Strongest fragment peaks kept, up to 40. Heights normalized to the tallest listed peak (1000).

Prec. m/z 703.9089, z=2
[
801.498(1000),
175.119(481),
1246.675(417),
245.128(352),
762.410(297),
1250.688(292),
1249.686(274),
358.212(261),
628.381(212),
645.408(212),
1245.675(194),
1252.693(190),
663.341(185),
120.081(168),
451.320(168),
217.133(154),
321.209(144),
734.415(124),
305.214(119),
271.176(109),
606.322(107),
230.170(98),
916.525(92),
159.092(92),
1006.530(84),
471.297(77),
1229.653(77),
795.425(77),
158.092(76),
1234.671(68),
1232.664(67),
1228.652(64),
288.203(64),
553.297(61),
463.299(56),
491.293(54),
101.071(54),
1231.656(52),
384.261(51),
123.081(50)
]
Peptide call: (tmtpro)-WDGVPFILR - 99%
PTMs: a TMTpro tag on the N-terminus | Calculated monoisotopic mass: 1405.8043 Da | Error: -0.7 ppm | Intensity explained: 65% | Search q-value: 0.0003 | Protein: Glucose-6-phosphate 1-dehydrogenase (G6PD, P11413) | Order not fixed by the main ion series: P5-F6
Peak assignments: 175.119 is y1 | 288.203 is y2 | 645.408 is y5 | 801.498 is y7 | 916.525 is y8 | 491.293 is b1 | 606.322 is b2 | 663.341 is b3 | 762.410 is b4 | 1006.530 is b6 | 158.092 is y1-17 | 271.176 is y2-17 | 384.261 is y3-17 | 628.381 is y5-17 | 463.299 is a1 | 734.415 is a4 | 217.133 is int(PF-28) | 245.128 is int(PF) | 358.212 is int(PFI) | 471.297 is int(PFIL) | 120.081 is immonium F | 159.092 is immonium W | 305.214 is whole tag

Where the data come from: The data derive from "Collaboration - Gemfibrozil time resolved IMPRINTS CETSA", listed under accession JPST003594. Sample from Homo sapiens. Recorded for this sample: strain: PC3; fraction: 18. Protein digestion was performed with trypsin. Which instrument and fragmentation? Q Exactive and HCD.